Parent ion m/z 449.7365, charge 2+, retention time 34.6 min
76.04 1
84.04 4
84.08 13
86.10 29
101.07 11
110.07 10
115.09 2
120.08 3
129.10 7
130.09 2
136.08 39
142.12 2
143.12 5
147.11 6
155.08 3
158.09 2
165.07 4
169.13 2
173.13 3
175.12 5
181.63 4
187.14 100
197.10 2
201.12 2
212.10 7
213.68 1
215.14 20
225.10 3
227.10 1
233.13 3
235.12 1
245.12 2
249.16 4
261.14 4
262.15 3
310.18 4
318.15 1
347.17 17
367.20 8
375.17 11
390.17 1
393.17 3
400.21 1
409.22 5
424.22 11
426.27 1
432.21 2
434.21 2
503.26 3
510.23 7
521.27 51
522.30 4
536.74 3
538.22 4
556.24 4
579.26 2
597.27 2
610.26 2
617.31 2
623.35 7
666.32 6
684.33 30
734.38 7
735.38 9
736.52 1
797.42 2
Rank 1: TLYPGGYK - near certain, 99%
Modifications: none
Mass error: -1.3 ppm
Share of listed intensity explained: 66%
Bonds covered: 7 of 7
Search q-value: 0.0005
Neutral mass: 897.458 Da
Order not fixed by the main ion series: none
Marked peaks: y1 147.11, y2 310.18, y3 367.20, y4 424.22, y5 521.27, y5++ 261.14, y6 684.33, y7 797.42, b2 215.14, y1-H2O 129.10, y1-NH3 130.09, a2 187.14, PG internal 155.08, PGG internal 212.10, YPGG internal 375.17, imm. K-NH3 84.08, imm. L/I 86.10, imm. Y 136.08

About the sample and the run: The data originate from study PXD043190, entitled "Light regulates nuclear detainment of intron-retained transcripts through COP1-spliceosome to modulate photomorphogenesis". The sample was obtained from Arabidopsis thaliana. Experimental condition: genotype: DCS3 overexpression (HA tag); treatment: immunoprecipitation bait DCS3 (HA tag). Proteolytic enzyme: trypsin. The spectra come from Orbitrap Fusion, and fragmentation was by HCD.